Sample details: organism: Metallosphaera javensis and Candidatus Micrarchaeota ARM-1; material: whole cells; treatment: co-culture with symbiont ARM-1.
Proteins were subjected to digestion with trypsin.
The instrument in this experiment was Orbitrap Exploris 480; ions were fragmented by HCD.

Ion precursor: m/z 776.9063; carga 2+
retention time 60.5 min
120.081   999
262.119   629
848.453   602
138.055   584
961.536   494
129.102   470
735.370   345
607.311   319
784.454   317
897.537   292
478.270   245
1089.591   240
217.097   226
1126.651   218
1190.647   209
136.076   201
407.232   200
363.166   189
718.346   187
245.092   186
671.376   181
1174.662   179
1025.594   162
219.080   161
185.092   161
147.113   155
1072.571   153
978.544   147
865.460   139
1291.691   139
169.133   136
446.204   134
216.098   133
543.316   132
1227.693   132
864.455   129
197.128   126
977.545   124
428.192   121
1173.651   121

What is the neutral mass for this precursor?
1551.798 Da = 2 × (m/z − 1.00728).

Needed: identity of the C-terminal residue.
K (lysine).

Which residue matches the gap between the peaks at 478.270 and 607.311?
Here the gap is 129.041, a match for glutamate (E) with its residue mass of 129.043.

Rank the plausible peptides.
FNTTQLLQEAM[Oxidation]LK
P(correct): 0.99

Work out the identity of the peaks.
  120.081 immonium F
  129.102 y1-H2O
  147.113 y1
  216.098 NT internal
  219.080 AM[Oxidation] internal
  245.092 b2-NH3
  262.119 b2
  363.166 b3
  407.232 y3
  446.204 b4-H2O
  478.270 y4
  543.316 y5-CH4SO
  607.311 y5
  671.376 y6-CH4SO
  718.346 y6-NH3
  735.370 y6
  784.454 y7-CH4SO
  848.453 y7
  897.537 y8-CH4SO
  961.536 y8
  1025.594 y9-CH4SO
  1072.571 y9-NH3
  1089.591 y9
  1126.651 y10-CH4SO
  1190.647 y10
  1227.693 y11-CH4SO
  1291.691 y11

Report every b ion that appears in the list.
b2 and b3.

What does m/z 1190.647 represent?
Peak at m/z 1190.647, assigned y10: the last 10 residues (TQLLQEAMLK), charge 1+.

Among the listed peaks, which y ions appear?
y1, y3, y4, y5, y6, y7, y8, y9, y10 and y11.